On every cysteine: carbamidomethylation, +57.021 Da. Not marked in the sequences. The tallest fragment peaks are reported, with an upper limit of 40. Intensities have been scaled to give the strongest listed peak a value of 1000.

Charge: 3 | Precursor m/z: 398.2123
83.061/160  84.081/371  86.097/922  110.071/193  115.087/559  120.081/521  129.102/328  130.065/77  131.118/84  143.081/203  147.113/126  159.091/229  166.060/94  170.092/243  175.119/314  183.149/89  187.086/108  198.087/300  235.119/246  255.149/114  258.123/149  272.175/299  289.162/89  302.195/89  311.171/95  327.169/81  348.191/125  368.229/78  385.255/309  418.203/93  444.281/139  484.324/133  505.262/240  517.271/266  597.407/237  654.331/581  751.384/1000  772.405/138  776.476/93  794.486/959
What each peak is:
175.119	y1 +R
289.162	y2 +N
418.203	y3 +E
517.271	y4 +V
654.331	y5 +H
751.384	y6 +P
143.081	b2 +AA
115.087	a2
235.119	internal PH
258.123	internal AW
86.097	Imm-L/I
110.071	Imm-H
159.091	Imm-W
Peptide call: AAWIPHVENR, probability 99%
Elemental formula: C54H81N17O14 | Calculated mass: 1191.6149 Da | Matched intensity: 46% | Bonds covered: 7 of 9 | Taxon: Homo sapiens | Neutral mass: 1191.615 Da | Stretches of unproven order: W3-I4

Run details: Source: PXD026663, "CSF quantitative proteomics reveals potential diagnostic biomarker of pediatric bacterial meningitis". The biological material was derived from Homo sapiens. Label-free proteomics of cerebrospinal fluid from children with bacterial meningitis, viral meningitis and non-infected hospital controls. The aim is to find proteins that distinguish bacterial meningitis from the other groups as diagnostic biomarkers. Recorded for this sample: material: cerebrospinal fluid. Digestion of the proteins employed trypsin. These spectra were measured on Q Exactive. Note that fragments of known charge are reported as if singly charged.